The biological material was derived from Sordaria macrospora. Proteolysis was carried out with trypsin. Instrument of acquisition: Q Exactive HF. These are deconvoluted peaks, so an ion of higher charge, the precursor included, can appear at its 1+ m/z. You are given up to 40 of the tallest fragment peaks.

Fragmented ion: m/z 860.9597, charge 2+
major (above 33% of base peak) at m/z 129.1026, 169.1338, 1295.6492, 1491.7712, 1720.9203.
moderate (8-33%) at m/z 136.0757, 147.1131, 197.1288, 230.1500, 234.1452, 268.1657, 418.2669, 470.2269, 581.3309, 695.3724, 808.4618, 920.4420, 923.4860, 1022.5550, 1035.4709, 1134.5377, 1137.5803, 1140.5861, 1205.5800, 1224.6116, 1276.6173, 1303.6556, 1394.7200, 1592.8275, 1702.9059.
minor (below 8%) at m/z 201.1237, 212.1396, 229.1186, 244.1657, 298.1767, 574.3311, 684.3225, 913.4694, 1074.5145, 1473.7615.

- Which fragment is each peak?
  147.1131  y1+ +K
234.1452  y2+ +S
418.2669  y4+ +IA
581.3309  y5+ +Y
695.3724  y6+ +N
808.4618  y7+ +L
923.4860  y8+ +D
1022.5550  y9+ +V
1137.5803  y10+ +D
1224.6116  y11+ +S
1295.6492  y12+ +A
1394.7200  y13+ +V
1491.7712  y14+ +P
1592.8275  y15+ +T
230.1500  b2+ +KT
913.4694  b9+
1140.5861  b11+ +LN
1303.6556  b12+ +Y
129.1026  y1-H2O+
1473.7615  y14-H2O+
212.1396  b2-H2O+
1720.9203  parent+
169.1338  int PV-CO
197.1288  int PV
201.1237  int DL-CO
229.1186  int DL
268.1657  int PVA
298.1767  int TPV
470.2269  int PVASD
136.0757  imm Y

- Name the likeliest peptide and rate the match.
  KTPVASDVDLNYIASK 99%